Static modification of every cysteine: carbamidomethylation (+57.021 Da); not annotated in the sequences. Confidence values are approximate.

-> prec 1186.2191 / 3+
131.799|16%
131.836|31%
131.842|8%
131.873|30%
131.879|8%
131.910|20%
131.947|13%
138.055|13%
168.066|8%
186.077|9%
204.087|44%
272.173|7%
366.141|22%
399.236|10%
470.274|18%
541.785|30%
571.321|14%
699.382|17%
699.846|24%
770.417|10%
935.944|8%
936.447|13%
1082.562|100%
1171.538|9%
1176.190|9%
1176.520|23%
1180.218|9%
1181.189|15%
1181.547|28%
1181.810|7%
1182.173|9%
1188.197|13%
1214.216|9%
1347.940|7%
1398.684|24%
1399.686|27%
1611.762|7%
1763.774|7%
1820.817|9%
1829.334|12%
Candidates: none found

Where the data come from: Recorded for this sample: organism: Mus musculus; material: brain; treatment: untreated; extract: MAX glycopeptide enrichment. The digesting enzyme was trypsin. Peptides were fragmented with HCD and the spectra were recorded on Orbitrap Fusion Lumos.